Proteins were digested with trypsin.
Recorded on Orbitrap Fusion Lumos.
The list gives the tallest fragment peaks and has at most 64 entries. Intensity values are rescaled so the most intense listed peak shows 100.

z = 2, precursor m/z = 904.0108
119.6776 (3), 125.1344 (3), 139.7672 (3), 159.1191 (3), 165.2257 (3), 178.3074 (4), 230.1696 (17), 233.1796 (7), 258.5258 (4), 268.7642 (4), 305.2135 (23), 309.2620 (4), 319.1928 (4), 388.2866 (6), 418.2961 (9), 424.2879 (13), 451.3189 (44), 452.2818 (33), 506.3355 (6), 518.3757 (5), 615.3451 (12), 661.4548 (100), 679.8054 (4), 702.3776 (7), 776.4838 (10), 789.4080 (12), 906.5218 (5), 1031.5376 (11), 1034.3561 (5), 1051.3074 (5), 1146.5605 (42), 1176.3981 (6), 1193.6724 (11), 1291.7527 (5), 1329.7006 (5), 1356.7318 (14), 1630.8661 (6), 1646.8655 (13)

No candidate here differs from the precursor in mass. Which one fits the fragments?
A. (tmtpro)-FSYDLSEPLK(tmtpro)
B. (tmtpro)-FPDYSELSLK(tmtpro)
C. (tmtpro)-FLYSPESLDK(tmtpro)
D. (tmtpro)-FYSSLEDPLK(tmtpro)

D

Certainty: 99%
Fragment ions: y3 (661.4548); y1 (451.3189); b7 (1146.5605); b1 (452.2818); intact tag (305.2135); a1 (424.2879); b2 (615.3451); b4 (789.4080); b6 (1031.5376); y4 (776.4838); b3 (702.3776)